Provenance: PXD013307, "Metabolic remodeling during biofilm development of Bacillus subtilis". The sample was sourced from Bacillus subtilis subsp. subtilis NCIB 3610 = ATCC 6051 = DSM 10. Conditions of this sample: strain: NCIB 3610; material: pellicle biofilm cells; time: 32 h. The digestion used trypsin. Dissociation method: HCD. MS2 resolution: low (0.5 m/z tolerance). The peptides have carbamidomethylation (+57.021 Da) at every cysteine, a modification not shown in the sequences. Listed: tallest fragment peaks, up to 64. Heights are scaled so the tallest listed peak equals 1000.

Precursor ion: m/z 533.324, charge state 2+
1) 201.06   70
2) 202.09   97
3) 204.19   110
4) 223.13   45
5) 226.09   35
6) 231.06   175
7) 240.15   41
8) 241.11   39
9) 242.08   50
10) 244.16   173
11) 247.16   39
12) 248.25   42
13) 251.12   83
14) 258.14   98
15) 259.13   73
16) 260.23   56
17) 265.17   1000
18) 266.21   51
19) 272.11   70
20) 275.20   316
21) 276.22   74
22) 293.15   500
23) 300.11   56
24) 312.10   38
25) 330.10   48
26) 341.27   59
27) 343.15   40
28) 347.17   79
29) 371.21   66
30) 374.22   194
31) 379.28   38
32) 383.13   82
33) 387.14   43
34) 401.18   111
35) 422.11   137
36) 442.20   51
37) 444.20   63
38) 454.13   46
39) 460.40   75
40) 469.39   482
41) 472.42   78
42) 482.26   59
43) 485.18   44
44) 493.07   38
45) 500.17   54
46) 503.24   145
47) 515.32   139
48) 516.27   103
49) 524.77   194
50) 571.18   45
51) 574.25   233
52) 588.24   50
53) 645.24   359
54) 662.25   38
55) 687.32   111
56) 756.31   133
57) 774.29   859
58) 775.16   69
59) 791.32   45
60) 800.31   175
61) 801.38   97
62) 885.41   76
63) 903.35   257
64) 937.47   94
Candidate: KHLVQLAEK
ID confidence: very strong, 99%
Also possible: none
Modified residues: none
Chemical formula: C48H84N14O13
Bonds covered: 4 of 8
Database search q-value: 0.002
Source protein: Putative aminopeptidase YhfE (yhfE, O07603)
Organism: Bacillus subtilis
Measured neutral mass: 1064.633 Da
Residues whose order the peaks leave open: V4-L6, A7-K9
Matched peaks: [(347.17, "y3"), (687.32, "y6"), (800.31, "y7"), (401.18, "y7^2"), (937.47, "y8"), (469.39, "y8^2"), (379.28, "b3"), (258.14, "y2-H2O"), (330.10, "y3-NH3"), (442.20, "y4-H2O"), (571.18, "y5-NH3"), (801.38, "y7+i")]